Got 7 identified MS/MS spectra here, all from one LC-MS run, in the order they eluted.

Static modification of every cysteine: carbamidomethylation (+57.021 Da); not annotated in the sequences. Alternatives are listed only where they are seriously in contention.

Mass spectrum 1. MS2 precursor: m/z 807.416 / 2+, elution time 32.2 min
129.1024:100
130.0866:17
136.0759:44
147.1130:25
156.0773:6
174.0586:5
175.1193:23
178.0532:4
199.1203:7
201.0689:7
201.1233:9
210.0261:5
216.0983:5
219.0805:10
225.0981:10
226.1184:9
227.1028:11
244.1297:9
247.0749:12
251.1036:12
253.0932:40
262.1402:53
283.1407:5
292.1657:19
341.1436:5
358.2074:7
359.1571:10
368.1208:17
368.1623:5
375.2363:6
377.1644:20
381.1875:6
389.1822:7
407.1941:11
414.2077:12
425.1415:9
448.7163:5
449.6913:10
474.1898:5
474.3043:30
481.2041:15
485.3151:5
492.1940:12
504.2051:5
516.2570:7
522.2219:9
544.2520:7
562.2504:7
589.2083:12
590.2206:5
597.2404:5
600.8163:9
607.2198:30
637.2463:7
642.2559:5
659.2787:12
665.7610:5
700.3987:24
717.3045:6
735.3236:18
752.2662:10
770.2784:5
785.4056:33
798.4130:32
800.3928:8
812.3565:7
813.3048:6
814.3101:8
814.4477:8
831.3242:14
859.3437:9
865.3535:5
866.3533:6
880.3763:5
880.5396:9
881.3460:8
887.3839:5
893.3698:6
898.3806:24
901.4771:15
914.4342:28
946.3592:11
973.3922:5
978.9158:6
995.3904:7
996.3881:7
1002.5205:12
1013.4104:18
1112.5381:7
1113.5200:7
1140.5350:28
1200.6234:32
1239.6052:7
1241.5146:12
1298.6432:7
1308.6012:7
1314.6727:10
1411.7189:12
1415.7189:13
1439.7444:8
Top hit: (+42.01)-RTNPTTSNPEVSIR
ID confidence: secure
Alternative assignments: nothing close
From protein: ATP synthase subunit beta, chloroplastic (atpB, P19366); Precursor neutral mass: 1612.817 Da
Interpreted peaks:
- 175.1193: y1
- 375.2363: y3
- 474.3043: y4
- 700.3987: y6
- 814.4477: y7
- 901.4771: y8
- 1002.5205: y9
- 1200.6234: y11
- 600.8163: y11^2
- 1314.6727: y12
- 1415.7189: y13
- 199.1203: b1
- 414.2077: b3
- 800.3928: b7
- 914.4342: b8
- 1140.5350: b10
- 1239.6052: b11
- 358.2074: y3-NH3
- 283.1407: b2-NH3
- 448.7163: b8-H2O^2
- 562.2504: b10-NH3^2
- 1112.5381: a10
- 798.4130: precursor-H2O^2

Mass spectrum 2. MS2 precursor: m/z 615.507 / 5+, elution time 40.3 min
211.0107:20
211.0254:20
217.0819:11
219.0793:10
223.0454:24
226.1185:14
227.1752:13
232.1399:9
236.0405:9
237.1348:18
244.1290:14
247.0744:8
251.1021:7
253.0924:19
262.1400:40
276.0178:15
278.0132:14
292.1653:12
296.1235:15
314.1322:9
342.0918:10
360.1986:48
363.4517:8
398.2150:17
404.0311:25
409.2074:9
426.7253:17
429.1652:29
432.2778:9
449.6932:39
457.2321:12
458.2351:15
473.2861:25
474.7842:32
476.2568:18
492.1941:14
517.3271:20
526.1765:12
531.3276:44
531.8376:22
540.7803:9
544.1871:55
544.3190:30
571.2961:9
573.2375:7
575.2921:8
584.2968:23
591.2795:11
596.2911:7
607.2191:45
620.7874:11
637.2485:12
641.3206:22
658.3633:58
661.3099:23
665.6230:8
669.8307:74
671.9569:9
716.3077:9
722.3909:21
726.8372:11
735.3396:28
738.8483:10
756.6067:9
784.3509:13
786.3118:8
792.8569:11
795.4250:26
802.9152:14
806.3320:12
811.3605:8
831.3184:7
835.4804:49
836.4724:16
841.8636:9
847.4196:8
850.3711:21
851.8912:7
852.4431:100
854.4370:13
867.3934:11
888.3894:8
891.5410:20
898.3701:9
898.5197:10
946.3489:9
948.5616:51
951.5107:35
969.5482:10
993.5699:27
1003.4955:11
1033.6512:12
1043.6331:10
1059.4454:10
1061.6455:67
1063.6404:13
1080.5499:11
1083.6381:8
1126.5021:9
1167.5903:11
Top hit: LIKAHGTAVGLPSEDDMGNSEVGHNALGAGR
ID confidence: secure
Alternative assignments: nothing close
Precursor neutral mass: 3072.499 Da
Interpreted peaks:
- 232.1399: y2
- 360.1986: y4
- 473.2861: y5
- 544.3190: y6
- 658.3633: y7
- 795.4250: y8
- 398.2150: y8^2
- 852.4431: y9
- 426.7253: y9^2
- 951.5107: y10
- 476.2568: y10^2
- 1080.5499: y11
- 540.7803: y11^2
- 1167.5903: y12
- 584.2968: y12^2
- 641.3206: y13^2
- 669.8307: y14^2
- 792.8569: y16^2
- 850.3711: y17^2
- 227.1752: b2
- 891.5410: b9
- 948.5616: b10
- 474.7842: b10^2
- 1061.6455: b11
- 531.3276: b11^2
- 802.9152: b16^2
- 575.2921: y12-H2O^2
- 661.3099: y14-NH3^2
- 726.8372: y15-NH3^2
- 784.3509: y16-NH3^2
- 841.8636: y17-NH3^2
- 1043.6331: b11-H2O
- 1033.6512: a11
- 217.0819: SE internal
- 219.0793: DM-CO internal
- 247.0744: DM internal
- 296.1235: PSE-H2O internal
- 314.1322: PSE internal
- 544.1871: PSEDD internal

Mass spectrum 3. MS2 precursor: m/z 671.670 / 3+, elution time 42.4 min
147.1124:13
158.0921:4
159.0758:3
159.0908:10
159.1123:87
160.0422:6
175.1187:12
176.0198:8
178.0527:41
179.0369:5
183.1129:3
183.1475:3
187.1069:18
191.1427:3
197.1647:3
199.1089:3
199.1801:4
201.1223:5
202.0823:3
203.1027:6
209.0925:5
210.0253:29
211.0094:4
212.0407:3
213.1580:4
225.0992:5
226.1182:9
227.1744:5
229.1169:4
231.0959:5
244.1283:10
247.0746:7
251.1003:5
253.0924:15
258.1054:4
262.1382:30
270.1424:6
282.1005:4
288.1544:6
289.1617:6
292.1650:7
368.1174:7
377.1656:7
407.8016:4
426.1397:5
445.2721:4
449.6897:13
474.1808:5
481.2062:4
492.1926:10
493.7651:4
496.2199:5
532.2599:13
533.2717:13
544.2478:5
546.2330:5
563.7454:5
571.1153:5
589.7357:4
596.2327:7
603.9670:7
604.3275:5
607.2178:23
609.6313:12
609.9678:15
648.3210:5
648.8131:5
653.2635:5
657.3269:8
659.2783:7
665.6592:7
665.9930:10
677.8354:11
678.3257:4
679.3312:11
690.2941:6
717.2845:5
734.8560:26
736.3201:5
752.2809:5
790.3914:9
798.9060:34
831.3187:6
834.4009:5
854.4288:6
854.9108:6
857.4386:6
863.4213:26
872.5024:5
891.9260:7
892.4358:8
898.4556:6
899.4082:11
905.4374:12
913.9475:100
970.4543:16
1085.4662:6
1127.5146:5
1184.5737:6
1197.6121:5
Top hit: SVTEKNLRDAGYFGWNR
ID confidence: secure
Alternative assignments: nothing close
Precursor neutral mass: 2011.988 Da
Interpreted peaks:
- 175.1187: y1
- 289.1617: y2
- 532.2599: y4
- 679.3312: y5
- 899.4082: y7
- 970.4543: y8
- 1085.4662: y9
- 677.8354: y11^2
- 734.8560: y12^2
- 798.9060: y13^2
- 863.4213: y14^2
- 913.9475: y15^2
- 609.6313: y15^3
- 187.1069: b2
- 288.1544: b3
- 158.0921: y1-NH3
- 790.3914: y13-NH3^2
- 854.4288: y14-H2O^2
- 854.9108: y14-NH3^2
- 905.4374: y15-NH3^2
- 270.1424: b3-H2O
- 159.1123: a2
- 665.6592: precursor-H2O^3
- 665.9930: precursor-NH3^3
- 183.1129: VT-H2O internal
- 201.1223: VT internal
- 203.1027: TE-CO internal
- 231.0959: TE internal
- 159.0908: W immonium
- 609.9678: y15^3 iso1

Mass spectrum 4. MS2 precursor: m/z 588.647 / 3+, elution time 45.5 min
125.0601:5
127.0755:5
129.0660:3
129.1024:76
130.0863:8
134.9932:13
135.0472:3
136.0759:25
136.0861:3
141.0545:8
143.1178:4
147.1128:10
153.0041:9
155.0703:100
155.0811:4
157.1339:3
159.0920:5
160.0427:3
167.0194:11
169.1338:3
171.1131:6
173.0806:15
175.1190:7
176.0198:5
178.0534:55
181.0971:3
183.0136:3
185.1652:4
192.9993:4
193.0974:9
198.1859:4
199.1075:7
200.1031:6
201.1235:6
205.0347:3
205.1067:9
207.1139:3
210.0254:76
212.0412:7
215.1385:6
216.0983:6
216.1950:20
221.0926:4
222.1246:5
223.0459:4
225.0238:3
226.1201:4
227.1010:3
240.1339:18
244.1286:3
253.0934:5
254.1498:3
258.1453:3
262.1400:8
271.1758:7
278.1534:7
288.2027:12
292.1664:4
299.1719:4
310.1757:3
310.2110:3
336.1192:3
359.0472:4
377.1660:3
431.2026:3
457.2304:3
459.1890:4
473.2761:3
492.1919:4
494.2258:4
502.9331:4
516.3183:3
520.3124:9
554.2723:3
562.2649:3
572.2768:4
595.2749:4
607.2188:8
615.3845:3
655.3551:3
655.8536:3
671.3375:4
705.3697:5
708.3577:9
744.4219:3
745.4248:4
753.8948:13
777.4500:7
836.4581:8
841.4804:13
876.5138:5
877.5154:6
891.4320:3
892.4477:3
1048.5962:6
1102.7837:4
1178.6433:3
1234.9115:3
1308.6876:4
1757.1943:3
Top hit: EKPTMELVKLTSEMK
ID confidence: probable
Alternative assignments: nothing close
Precursor neutral mass: 1762.919 Da
Interpreted peaks:
- 147.1128: y1
- 278.1534: y2
- 494.2258: y4
- 595.2749: y5
- 708.3577: y6
- 836.4581: y7
- 1048.5962: y9
- 1308.6876: y11
- 705.3697: y12^2
- 753.8948: y13^2
- 502.9331: y13^3
- 258.1453: b2
- 129.1024: y1-H2O
- 130.0863: y1-NH3
- 240.1339: b2-H2O
Probable co-eluting peptide: AGAVVSGIPLYK/2 at m/z 587.84, with b2 129.0660, b3 200.1031, b4 299.1719, y2 310.1757, y4 520.3124, y7 777.4500, y8 876.5138

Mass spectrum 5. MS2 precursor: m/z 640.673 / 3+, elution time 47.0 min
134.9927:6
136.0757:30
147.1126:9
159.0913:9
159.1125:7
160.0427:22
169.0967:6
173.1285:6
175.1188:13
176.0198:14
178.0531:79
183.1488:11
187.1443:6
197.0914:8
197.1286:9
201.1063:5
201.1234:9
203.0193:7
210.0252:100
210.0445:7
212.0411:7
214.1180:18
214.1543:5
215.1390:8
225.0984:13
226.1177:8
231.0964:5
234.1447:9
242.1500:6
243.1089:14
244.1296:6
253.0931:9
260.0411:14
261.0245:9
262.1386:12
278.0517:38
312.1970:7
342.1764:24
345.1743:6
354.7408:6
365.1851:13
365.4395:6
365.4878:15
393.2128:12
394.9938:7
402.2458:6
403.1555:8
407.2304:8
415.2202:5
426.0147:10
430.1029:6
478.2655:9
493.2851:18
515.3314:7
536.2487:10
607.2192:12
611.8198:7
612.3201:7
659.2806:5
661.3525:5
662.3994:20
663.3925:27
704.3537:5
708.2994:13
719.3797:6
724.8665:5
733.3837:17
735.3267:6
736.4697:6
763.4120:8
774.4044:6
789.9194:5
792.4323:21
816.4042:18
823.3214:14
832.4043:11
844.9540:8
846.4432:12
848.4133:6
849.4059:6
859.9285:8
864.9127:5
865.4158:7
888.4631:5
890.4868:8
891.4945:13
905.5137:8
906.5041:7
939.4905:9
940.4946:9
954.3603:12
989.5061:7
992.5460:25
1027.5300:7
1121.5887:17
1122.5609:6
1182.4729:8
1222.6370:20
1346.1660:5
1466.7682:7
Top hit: VNQIGSVTESIEAVKMSK
ID confidence: secure
Alternative assignments: nothing close
Precursor neutral mass: 1918.997 Da
Interpreted peaks:
- 147.1126: y1
- 234.1447: y2
- 365.1851: y3
- 493.2851: y4
- 663.3925: y6
- 792.4323: y7
- 905.5137: y8
- 992.5460: y9
- 1121.5887: y10
- 1222.6370: y11
- 611.8198: y11^2
- 661.3525: y12^2
- 733.3837: y14^2
- 789.9194: y15^2
- 214.1180: b2
- 342.1764: b3
- 724.8665: y14-NH3^2
- 844.9540: y16-H2O^2
- 197.0914: b2-NH3
- 226.1177: GSV-H2O internal
- 244.1296: GSV internal
- 345.1743: GSVT internal
- 612.3201: y11^2 iso1
Probable co-eluting peptide: IKVANPIVEMDGDEMTR/3 at m/z 639.99, with y1 175.1188, y4 536.2487, y6 708.2994, b7 736.4697, y7 823.3214, y8 954.3603, y10 1182.4729

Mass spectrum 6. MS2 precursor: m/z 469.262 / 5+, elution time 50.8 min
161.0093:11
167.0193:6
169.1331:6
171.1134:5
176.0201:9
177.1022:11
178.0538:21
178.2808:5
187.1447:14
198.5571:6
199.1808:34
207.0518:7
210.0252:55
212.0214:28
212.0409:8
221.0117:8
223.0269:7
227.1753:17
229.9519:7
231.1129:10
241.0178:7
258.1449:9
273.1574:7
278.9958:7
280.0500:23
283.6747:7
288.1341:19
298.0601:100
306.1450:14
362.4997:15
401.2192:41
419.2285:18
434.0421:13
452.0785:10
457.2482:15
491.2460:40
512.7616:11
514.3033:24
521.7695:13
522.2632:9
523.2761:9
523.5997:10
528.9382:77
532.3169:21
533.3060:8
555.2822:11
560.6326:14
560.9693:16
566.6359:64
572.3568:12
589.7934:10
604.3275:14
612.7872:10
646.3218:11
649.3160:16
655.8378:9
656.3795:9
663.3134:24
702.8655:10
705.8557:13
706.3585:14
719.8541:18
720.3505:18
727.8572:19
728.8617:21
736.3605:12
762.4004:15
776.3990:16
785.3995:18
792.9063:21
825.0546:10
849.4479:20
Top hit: LGFTIILLTGRDEGHRSVTEK
ID confidence: probable
Alternative assignments: nothing close
Precursor neutral mass: 2341.274 Da
Interpreted peaks:
- 457.2482: y8^2
- 521.7695: y9^2
- 736.3605: y13^2
- 491.2460: y13^3
- 792.9063: y14^2
- 528.9382: y14^3
- 849.4479: y15^2
- 566.6359: y15^3
- 604.3275: y16^3
- 171.1134: b2
- 419.2285: b4
- 532.3169: b5
- 258.1449: y2-H2O
- 512.7616: y9-H2O^2
- 727.8572: y13-NH3^2
- 401.2192: b4-H2O
- 514.3033: b5-H2O
- 288.1341: GFT-H2O internal
- 306.1450: GFT internal

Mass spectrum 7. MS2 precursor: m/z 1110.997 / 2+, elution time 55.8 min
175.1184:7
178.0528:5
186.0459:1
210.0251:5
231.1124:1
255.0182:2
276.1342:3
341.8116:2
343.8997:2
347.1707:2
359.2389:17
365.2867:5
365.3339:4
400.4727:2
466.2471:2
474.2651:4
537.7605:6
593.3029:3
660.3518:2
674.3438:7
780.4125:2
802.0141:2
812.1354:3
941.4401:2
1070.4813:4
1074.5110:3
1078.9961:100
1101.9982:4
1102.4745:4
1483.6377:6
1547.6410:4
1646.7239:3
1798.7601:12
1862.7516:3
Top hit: AGFAFVYM(+15.99)EDERDAEDAIR
ID confidence: probable
Alternative assignments: nothing close
Precursor neutral mass: 2219.979 Da
Interpreted peaks:
- 175.1184: y1
- 359.2389: y3
- 474.2651: y4
- 674.3438: y6
- 1074.5110: y9
- 537.7605: y9^2
- 276.1342: b3
- 347.1707: b4
- 593.3029: b6
- 1547.6410: b13
- 1862.7516: b16
- 1483.6377: b13-CH4SO
- 1798.7601: b16-CH4SO
- 1078.9961: precursor-CH4SO^2
- 1102.4745: precursor-NH3^2

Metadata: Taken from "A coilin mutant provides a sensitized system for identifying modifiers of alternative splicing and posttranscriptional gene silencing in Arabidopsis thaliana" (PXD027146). This one is from Arabidopsis thaliana. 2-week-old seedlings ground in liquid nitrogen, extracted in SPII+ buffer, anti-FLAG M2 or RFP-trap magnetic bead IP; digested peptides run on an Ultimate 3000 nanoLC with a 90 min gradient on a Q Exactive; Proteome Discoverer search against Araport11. Conditions of this sample: strain: Col-0; material: seedlings; time: 2 weeks old. Digestion of the proteins employed trypsin. Fragmentation: HCD; instrument: Q Exactive.